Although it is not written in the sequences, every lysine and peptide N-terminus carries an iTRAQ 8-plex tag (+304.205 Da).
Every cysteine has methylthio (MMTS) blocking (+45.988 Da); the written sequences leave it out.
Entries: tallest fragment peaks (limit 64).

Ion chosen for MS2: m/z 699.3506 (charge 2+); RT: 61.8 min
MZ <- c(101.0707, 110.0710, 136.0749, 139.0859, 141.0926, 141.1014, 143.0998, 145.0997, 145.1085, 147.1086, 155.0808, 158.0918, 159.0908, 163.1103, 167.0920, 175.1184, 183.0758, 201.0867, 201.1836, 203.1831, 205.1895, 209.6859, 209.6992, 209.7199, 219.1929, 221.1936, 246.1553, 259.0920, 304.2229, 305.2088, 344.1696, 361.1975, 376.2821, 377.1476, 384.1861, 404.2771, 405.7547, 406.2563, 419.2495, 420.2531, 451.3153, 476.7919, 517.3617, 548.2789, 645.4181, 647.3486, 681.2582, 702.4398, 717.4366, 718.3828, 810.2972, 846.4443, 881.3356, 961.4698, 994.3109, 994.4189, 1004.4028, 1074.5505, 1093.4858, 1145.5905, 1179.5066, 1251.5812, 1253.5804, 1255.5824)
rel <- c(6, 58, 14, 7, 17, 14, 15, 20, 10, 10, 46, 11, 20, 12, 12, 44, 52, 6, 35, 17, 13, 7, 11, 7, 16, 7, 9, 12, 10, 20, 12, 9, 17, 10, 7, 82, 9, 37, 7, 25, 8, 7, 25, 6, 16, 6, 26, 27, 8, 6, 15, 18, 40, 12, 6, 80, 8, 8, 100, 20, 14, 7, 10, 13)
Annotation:
m/z 175.1184: y_1 +R
m/z 361.1975: y_2 +W
m/z 681.2582: y_5 +CGN
m/z 810.2972: y_6 +E
m/z 881.3356: y_7 +A
m/z 994.4189: y_8 +I
m/z 404.2771: b_1 +V
m/z 517.3617: b_2 +I
m/z 717.4366: b_4 +AE
m/z 158.0918: y_1-NH3
m/z 344.1696: y_2-NH3
m/z 376.2821: a_1
m/z 159.0908: immonium W
m/z 305.2088: tag ion
Ranked matches: {"VIAECGNWR": "99%"}
Modifications: only the fixed ones; Formula: C53[13C]7H96N17[15N]O16S2; Mass error: -2.3 ppm

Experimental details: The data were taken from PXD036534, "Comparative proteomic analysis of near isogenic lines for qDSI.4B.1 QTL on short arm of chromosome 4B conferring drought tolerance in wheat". Species: Triticum aestivum. Recorded for this sample: strain: near-isogenic line pair qDSI.4B.1-8; material: flag leaf; time: 7 days after anthesis; fraction: 8. Proteins were cut into peptides with trypsin. The data come from Q Exactive HF.